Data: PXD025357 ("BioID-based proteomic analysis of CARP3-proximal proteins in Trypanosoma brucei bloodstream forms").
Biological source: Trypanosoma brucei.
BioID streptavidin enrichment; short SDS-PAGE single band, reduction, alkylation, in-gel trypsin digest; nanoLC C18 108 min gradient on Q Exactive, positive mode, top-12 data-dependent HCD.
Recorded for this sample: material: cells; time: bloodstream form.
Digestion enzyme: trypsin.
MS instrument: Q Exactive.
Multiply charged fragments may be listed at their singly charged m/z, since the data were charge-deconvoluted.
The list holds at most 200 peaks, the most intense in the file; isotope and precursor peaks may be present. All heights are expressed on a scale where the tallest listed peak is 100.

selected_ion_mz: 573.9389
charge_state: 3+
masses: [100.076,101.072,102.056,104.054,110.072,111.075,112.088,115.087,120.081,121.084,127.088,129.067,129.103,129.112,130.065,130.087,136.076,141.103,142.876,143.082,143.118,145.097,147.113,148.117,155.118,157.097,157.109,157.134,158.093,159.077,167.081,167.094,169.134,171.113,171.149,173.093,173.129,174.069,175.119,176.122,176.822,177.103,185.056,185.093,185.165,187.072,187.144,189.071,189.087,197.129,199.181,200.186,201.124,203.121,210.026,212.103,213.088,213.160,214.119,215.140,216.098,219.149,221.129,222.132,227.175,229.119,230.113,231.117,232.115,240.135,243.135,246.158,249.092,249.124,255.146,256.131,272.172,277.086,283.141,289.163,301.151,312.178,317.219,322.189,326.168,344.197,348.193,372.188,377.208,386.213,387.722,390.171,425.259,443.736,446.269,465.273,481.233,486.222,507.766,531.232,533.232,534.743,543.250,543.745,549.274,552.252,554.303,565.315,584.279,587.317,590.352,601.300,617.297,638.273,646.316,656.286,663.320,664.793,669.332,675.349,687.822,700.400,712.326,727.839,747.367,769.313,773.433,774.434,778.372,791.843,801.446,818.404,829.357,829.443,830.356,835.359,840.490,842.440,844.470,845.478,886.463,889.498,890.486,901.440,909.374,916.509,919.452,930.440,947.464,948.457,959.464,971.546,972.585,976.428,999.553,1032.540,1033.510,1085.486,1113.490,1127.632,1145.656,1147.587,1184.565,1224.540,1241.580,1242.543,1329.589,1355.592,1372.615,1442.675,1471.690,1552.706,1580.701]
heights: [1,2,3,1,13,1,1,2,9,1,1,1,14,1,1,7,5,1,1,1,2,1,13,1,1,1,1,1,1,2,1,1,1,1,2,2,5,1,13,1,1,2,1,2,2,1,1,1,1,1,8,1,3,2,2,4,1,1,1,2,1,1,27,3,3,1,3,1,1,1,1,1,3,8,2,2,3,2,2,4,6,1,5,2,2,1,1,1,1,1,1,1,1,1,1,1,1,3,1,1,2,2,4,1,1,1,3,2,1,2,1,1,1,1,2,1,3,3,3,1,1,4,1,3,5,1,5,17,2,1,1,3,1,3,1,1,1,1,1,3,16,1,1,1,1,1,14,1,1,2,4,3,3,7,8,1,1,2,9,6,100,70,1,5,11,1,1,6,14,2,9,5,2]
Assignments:
175.119,y1
272.172,y2
386.213,y3
549.274,y4
663.320,y5
486.222,y7^2+
1085.486,y8
543.250,y8^2+
1184.565,y9
1241.580,y10
1372.615,y11
1471.690,y12
249.124,b2
348.193,b3
157.109,y1-18
158.093,y1-17
255.146,y2-17
534.743,y8-17^2+
584.279,y9-17^2+
1224.540,y10-17
1355.592,y11-17
727.839,y12-17^2+
221.129,a2
104.054,imm M
110.072,imm H
112.088,imm R-17
120.081,imm F
129.112,imm R
136.076,imm Y
111.075,imm H isotope
121.084,imm F isotope
176.122,y1 isotope
222.132,a2 isotope
Candidates, best first:
  TFVMGVNH[Carbamidomethyl]NNYNPR (0.75)
  another sequence or form (0.25)
Neutral mass: 1718.795 Da